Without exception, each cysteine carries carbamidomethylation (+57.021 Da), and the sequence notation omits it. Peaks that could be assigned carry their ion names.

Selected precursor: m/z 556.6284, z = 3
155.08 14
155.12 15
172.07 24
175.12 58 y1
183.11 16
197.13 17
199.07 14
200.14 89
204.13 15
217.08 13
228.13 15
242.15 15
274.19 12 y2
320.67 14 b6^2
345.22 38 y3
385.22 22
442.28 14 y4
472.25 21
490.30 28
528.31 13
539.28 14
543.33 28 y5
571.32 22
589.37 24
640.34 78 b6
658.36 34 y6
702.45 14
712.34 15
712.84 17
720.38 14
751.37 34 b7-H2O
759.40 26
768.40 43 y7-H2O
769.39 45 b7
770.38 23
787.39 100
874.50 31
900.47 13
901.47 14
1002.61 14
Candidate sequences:
1) RLN[Ammonia-loss]SVSELQDTPAVR [65%]

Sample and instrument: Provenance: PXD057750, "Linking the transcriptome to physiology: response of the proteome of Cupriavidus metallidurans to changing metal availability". Taxon: Cupriavidus metallidurans CH34. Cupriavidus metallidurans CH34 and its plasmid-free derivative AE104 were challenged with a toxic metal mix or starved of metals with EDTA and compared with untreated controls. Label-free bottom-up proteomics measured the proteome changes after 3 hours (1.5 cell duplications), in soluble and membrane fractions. Recorded for this sample: medium: Tris-buffered mineral salt medium with sodium gluconate. Proteolytic enzyme: trypsin. How were the spectra acquired? On Orbitrap Exploris 480, using HCD.